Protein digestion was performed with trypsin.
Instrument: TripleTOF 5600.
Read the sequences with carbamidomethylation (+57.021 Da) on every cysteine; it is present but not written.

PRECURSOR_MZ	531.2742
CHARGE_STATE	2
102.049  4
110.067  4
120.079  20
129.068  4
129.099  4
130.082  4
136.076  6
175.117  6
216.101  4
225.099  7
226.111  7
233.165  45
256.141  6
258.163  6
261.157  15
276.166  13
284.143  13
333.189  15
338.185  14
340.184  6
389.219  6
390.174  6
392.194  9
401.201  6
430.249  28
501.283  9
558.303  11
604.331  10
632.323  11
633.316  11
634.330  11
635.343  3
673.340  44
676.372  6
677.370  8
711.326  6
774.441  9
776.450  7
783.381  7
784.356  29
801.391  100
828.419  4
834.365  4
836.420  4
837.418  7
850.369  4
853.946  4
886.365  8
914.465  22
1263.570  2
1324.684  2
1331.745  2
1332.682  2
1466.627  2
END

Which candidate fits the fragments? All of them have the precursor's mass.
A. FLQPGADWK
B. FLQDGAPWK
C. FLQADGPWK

Result: B, FLQDGAPWK.

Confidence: confident, 99%
Explained peaks:
- 120.079: imm(F)
- 233.165: a2
- 261.157: b2
- 333.189: y2
- 389.219: b3
- 392.194: y7-H2O(2+)
- 401.201: y7(2+)
- 430.249: y3
- 501.283: y4
- 558.303: y5
- 673.340: y6
- 783.381: y7-H2O
- 784.356: y7-NH3
- 801.391: y7
- 914.465: y8